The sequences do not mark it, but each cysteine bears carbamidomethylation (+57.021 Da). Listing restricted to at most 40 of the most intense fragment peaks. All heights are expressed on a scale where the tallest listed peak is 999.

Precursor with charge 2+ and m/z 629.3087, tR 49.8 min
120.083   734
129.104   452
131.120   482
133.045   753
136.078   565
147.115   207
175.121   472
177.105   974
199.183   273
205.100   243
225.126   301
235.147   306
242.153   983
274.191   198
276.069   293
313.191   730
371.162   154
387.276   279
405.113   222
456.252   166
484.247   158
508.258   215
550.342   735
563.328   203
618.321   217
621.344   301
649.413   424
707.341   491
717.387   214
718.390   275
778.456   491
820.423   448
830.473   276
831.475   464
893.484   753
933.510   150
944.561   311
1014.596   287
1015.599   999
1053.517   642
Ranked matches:
1. GFCDEVYLVR [99%]
Formula: C56H84N14O17S
Monoisotopic mass: 1256.5860 Da
Precursor mass error: +13.4 ppm
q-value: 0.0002
Source protein: 4-diphosphocytidyl-2-C-methyl-D-erythritol kinase (ispE, A0AAW9JT63)
Protein positions: 271-280
Organism: Carnobacterium maltaromaticum
Residues whose order the peaks leave open: G1-F2
What each peak is:
ion	m/z
immonium F	120.083
immonium C(cam)	133.045
immonium Y	136.078
y1	175.121
a2	177.105
b2	205.100
y2	274.191
y3	387.276
int CDE	405.113
y4	550.342
y5	649.413
y6	778.456
y7	893.484
y8	1053.517
Probably co-isolated: IQAIIVDQLDK (2+, m/z 628.38): y1 147.115, b2 242.153, b3 313.191, y5 618.321, y6 717.387, y7 830.473, y9 1014.596

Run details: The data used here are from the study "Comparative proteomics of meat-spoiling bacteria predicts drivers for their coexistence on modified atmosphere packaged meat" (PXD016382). The sample: material: bacterial cells; medium: meat simulation medium; time: exponential growth phase. Enzymatic digestion was performed using trypsin. Run on Q Exactive HF-X, fragmented with HCD.